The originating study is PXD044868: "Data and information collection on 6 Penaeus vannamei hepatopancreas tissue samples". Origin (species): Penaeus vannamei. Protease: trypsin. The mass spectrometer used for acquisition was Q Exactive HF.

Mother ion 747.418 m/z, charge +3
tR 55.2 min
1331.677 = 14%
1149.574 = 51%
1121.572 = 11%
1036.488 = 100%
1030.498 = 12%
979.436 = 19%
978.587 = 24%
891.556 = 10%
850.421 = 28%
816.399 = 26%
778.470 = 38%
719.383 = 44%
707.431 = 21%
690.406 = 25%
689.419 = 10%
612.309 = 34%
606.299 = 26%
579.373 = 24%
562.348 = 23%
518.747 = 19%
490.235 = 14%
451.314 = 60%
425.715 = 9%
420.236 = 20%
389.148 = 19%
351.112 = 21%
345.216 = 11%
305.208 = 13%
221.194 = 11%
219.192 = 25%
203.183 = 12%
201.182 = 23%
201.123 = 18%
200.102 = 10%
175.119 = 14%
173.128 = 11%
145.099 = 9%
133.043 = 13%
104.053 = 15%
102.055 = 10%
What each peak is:
- y(1) +K[iTRAQ8plex], 451.314
- y(2) +Q, 579.373
- y(3) +Q, 707.431
- y(4) +A, 778.470
- y(5) +L, 891.556
- y(6) +S, 978.587
- b(1) +[iTRAQ8plex]-D, 420.236
- b(3) +GE, 606.299
- b(4) +L, 719.383
- b(5) +M, 850.421
- b(7) +EG, 1036.488
- b(8) +L, 1149.574
- y(2)-NH3, 562.348
- y(3)-H2O, 689.419
- y(3)-NH3, 690.406
- b(10)-H2O, 1331.677
- a(8), 1121.572
- internal IS-CO, 173.128
- internal AQ, 200.102
- internal IS, 201.123
- imm E, 102.055
- imm M, 104.053
- cleaved tag, 305.208
Hits:
1) [iTRAQ8plex]-DGELMEGLISLAQQK[iTRAQ8plex] (confidence 0.99)
Monoisotopic mass: 2239.2343 Da; Matched intensity: 68%; Cleavages seen: 12 of 14; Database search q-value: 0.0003; Observed mass: 2239.232 Da